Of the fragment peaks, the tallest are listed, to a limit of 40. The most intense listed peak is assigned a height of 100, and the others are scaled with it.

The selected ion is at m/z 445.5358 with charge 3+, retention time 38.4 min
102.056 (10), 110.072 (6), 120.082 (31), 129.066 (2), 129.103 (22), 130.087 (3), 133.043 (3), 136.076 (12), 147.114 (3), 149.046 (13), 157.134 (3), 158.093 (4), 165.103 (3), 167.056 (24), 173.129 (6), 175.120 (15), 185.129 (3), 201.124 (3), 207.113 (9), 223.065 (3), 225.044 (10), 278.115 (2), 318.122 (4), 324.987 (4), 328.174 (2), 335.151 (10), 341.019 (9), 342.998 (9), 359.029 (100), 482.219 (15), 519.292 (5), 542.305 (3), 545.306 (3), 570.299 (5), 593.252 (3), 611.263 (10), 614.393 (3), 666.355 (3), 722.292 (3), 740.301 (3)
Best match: MKFSTEEFC(+57.02)R [very strong, 99%]
PTMs: carbamidomethylation on C9; Elemental formula: C57H87N15O18S2; Calculated monoisotopic mass: 1333.5795 Da; Error: +4.5 ppm; Matched intensity: 29%; Bonds covered: 5 of 9; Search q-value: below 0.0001; Observed mass: 1333.586 Da
Peak identities:
E immonium	102.056
F immonium	120.082
C(cam) immonium	133.043
y1-NH3	158.093
y1	175.120
y2-NH3	318.122
y2	335.151
y3	482.219
y4-H2O	593.252
y4	611.263
y5-H2O	722.292
y5	740.301

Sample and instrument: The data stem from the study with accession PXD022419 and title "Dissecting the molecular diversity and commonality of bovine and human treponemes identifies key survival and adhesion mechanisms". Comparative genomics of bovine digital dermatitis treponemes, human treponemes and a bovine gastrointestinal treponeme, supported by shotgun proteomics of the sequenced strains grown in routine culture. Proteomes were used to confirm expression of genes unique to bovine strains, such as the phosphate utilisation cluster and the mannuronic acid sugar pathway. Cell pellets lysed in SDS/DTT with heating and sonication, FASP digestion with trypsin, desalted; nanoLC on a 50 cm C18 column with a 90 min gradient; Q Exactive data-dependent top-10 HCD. Proteolysis: trypsin. The instrument used was Q Exactive.